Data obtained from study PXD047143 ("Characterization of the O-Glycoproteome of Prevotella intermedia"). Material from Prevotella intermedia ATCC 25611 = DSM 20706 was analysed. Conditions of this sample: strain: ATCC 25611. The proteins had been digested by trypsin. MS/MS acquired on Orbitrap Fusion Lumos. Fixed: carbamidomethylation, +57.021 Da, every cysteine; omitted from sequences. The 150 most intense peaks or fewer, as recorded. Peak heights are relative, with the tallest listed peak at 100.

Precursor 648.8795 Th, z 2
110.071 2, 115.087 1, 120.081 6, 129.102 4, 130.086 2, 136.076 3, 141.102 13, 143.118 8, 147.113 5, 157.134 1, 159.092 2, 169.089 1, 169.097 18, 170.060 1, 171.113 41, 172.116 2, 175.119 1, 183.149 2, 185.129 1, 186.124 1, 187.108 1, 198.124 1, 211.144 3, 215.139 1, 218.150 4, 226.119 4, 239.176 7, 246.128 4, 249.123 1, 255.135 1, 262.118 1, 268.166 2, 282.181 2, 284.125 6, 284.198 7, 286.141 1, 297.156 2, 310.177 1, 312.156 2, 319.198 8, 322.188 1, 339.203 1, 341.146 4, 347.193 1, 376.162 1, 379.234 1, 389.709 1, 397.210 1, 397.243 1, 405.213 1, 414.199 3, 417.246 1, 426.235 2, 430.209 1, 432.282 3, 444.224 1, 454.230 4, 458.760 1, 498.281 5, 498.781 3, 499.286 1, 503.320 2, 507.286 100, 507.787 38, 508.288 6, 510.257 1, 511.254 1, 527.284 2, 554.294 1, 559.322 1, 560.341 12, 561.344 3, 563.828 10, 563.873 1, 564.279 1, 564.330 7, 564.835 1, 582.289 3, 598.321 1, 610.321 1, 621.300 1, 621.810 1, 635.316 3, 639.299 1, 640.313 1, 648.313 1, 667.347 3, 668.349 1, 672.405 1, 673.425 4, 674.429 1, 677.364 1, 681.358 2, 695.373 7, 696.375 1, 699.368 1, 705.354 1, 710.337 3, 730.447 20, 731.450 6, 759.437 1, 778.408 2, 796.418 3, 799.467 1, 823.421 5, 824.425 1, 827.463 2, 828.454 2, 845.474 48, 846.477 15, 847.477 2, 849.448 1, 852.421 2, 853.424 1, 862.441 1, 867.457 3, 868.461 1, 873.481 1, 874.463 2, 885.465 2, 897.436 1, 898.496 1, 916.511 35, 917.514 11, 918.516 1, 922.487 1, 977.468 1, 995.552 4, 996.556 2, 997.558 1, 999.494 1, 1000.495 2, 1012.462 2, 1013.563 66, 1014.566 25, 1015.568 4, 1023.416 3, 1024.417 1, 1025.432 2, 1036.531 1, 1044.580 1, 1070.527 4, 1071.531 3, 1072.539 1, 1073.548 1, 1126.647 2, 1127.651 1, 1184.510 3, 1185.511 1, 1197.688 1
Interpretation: VALPADGIGAITAK
Probability: 99%
PTMs: none | Elemental formula: C58H101N15O18 | Theoretical neutral mass: 1295.7449 Da | Error: -0.4 ppm | Matched intensity: 78% | Backbone bonds with an ion: 13 of 13 | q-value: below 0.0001 | Measured neutral mass: 1295.744 Da | Residues the ladder does not order: none
Peak identities: 129.102 y(1)-H2O; 130.086 y(1)-NH3; 141.102 int. PA-CO; 143.118 a(2); 147.113 y(1); 157.134 int. AL-CO; 169.097 int. PA; 171.113 b(2); 172.116 b(2) 13C; 183.149 int. LP-CO; 185.129 int. AL; 211.144 int. LP; 215.139 int. IT; 218.150 y(2); 282.181 int. ALP; 284.125 int. PAD; 284.198 b(3); 286.141 int. DGI; 319.198 y(3); 341.146 int. PADG; 397.210 int. LPAD; 432.282 y(4); 454.230 int. PADGI; 458.760 y(10)(2+); 498.281 y(11)-H2O(2+); 498.781 y(11)-H2O(2+) 13C; 499.286 y(11)-H2O(2+) 13C2; 503.320 y(5); 507.286 y(11)(2+); 507.787 y(11)(2+) 13C; 508.288 y(11)(2+) 13C2; 511.254 int. PADGIG; 560.341 y(6); 561.344 y(6) 13C; 563.828 y(12)(2+); 564.330 y(12)(2+) 13C; 564.835 y(12)(2+) 13C2; 673.425 y(7); 674.429 y(7) 13C; 730.447 y(8); 731.450 y(8) 13C; 827.463 y(9)-H2O; 828.454 y(9)-NH3; 845.474 y(9); 846.477 y(9) 13C; 847.477 y(9) 13C2; 898.496 y(10)-H2O; 916.511 y(10); 917.514 y(10) 13C; 918.516 y(10) 13C2; 995.552 y(11)-H2O; 996.556 y(11)-H2O 13C; 997.558 y(11)-H2O 13C2; 1013.563 y(11); 1014.566 y(11) 13C; 1015.568 y(11) 13C2; 1126.647 y(12); 1127.651 y(12) 13C; 1197.688 y(13)